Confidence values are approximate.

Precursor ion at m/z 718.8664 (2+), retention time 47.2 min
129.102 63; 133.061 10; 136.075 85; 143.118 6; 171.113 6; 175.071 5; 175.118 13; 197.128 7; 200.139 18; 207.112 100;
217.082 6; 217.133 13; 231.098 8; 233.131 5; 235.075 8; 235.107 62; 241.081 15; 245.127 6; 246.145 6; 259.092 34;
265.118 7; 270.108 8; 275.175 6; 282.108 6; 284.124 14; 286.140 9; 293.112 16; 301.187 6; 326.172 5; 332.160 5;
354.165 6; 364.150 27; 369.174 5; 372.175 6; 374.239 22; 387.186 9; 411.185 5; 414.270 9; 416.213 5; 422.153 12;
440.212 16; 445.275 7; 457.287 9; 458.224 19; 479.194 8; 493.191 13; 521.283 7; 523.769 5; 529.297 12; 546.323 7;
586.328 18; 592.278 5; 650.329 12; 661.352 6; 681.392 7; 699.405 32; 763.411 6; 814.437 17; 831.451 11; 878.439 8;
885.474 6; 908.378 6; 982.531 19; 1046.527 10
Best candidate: AYEEIGLDTAKIN
Match confidence: 99%
Cleavage: one end was not made by the enzyme
What each peak is:
207.112  a2
136.075  imm Y
235.107  b2
259.092  int. EE
364.150  b3
374.239  y3
200.139  int. AK
293.112  int. YE
241.081  int. EE-H2O
493.191  b4
529.297  y5-NH3
422.153  int. YEE
831.451  y8
133.061  y1
286.140  int. GLD
387.186  int. GLDT
414.270  int. TAKI
231.098  int. EE-CO
265.118  int. YE-CO
546.323  y5
445.275  y4
661.352  y6
354.165  int. EEI-H2O
171.113  int. IG
217.082  int. DT
143.118  int. IG-CO
301.187  int. TAK
372.175  int. EEI
246.145  y2
416.213  int. DTAK

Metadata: Conditions of this sample: material: conidial surface peptides (trypsin shaving); medium: potato dextrose agar. The protein sample was treated with trypsin for digestion. For these measurements the instrument was Q Exactive HF.